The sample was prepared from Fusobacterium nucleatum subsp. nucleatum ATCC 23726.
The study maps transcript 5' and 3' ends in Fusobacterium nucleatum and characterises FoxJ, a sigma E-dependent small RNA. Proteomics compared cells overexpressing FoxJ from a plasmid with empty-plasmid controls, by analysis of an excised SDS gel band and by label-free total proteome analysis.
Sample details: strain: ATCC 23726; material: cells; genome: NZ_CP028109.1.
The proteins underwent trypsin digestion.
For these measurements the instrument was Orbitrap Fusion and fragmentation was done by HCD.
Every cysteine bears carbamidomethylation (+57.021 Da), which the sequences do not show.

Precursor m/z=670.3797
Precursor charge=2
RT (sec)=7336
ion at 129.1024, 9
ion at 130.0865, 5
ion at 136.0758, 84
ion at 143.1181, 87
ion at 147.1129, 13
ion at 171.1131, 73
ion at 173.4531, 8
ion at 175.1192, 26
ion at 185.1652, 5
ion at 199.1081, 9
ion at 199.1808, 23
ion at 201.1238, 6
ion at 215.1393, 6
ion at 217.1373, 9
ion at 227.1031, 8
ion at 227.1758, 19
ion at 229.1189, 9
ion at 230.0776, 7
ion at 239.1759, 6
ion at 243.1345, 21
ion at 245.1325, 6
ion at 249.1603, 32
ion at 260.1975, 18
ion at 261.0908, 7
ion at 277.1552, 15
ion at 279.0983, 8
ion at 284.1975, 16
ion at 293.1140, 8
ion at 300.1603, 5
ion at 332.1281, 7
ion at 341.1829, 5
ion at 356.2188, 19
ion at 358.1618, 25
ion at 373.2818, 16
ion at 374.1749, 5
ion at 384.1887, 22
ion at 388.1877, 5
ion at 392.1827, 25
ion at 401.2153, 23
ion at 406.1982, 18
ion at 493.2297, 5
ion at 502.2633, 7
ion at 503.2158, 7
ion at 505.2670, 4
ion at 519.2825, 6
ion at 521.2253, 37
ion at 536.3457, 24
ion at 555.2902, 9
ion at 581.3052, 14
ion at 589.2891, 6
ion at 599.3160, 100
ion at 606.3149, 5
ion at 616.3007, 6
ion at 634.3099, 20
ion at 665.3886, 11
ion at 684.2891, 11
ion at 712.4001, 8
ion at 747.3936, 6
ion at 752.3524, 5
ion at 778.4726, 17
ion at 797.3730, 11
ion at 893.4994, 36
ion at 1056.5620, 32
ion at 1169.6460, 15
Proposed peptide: AVLYDLEYLLK
Confidence in the match: 0.99
Competing matches: nothing close
Modifications: none
Molecular formula: C65H102N12O18
Intensity explained: 51%
Bond coverage: 9 of 10
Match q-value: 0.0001
Protein match: Uncharacterized protein (HMPREF0397_0243, D5RAK8)
Organism: Fusobacterium nucleatum
Observed mass: 1338.745 Da
Residues whose order the peaks leave open: A1-V2
Marked peaks: y1-H2O 129.1024; y1-NH3 130.0865; Y immonium 136.0758; a2 143.1181; y1 147.1129; b2 171.1131; y2 260.1975; b3 284.1975; internal DLE 358.1618; y3 373.2818; internal LEY-H2O 388.1877; internal LYD 392.1827; internal LEY 406.1982; internal LYDL 505.2670; internal LEYL 519.2825; internal YDLE 521.2253; y4 536.3457; y5 665.3886; y6 778.4726; y7 893.4994; y8 1056.5620; y9 1169.6460